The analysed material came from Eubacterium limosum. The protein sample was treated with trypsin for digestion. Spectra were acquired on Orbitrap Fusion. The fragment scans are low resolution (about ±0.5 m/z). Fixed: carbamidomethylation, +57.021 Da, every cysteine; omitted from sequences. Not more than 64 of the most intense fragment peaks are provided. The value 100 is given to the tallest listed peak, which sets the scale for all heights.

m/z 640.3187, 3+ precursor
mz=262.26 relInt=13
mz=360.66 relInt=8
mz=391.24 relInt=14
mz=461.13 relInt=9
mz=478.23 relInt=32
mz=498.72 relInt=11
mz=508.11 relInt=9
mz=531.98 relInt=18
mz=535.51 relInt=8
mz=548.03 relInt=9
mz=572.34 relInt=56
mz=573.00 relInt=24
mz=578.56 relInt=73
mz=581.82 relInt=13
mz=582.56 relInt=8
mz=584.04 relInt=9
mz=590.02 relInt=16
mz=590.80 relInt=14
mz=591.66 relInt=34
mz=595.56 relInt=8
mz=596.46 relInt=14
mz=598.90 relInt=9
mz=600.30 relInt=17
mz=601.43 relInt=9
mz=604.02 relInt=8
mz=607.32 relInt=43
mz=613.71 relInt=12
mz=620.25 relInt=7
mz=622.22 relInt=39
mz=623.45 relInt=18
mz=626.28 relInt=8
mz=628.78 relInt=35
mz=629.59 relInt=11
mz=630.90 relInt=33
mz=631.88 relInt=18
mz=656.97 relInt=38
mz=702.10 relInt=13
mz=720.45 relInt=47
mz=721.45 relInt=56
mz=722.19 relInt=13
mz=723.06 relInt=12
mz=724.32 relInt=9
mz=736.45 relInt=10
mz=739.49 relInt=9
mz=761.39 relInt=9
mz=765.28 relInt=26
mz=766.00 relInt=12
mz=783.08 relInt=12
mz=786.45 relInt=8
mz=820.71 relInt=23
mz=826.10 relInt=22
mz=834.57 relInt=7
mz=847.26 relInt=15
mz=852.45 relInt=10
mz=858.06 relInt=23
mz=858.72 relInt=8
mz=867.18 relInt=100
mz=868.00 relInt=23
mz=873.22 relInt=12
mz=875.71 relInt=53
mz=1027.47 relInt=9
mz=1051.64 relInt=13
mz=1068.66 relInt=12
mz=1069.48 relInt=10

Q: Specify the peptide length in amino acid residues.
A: 17 residues long.

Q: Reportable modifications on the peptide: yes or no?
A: No.

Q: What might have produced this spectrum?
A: SVPVQDILDTMIESESR - 99%

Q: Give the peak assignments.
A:
262.26  y2
391.24  y3
478.23  y4
591.66  b11-H2O(2+)
600.30  b11(2+)
607.32  y5
626.28  b6
656.97  b12(2+)
720.45  y6
721.45  b13(2+)
739.49  b7
765.28  b14(2+)
852.45  b8
867.18  y15(2+)
873.22  b16(2+)
1068.66  b10

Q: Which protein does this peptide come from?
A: Methylmalonyl-CoA mutase (B2M23_04475, A0AAC9QSC6), residues 489 to 505 (shared; other genes: 2).

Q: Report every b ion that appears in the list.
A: b6, b7, b8, b10, b11, b12, b13, b14 and b16.